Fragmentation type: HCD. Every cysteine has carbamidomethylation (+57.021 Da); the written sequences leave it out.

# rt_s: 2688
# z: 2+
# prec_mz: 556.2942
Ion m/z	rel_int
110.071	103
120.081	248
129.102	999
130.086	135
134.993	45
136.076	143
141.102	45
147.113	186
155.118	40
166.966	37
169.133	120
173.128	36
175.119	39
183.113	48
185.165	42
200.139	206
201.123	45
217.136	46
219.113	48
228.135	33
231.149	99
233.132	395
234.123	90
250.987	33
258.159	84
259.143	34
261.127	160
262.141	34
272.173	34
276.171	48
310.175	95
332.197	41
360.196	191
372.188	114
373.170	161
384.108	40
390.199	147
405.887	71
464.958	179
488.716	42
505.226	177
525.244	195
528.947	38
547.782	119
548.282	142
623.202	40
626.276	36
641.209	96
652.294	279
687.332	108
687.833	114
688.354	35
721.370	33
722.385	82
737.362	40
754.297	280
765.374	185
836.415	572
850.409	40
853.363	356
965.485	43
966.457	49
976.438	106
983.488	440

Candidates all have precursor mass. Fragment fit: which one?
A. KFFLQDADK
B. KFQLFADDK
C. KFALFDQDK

Answer: C

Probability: 99%
Marked peaks:
120.08,immonium F
129.10,y1-H2O
130.09,y1-NH3
147.11,y1
258.16,b2-H2O
259.14,b2-NH3
262.14,y2
276.17,b2
332.20,int FAL
372.19,y3-H2O
373.17,y3-NH3
390.20,y3
505.23,y4
547.78,parent-NH3++
548.28,parent-NH3++ iso1
652.29,y5
722.39,b6
765.37,y6
836.42,y7
966.46,y8-NH3
983.49,y8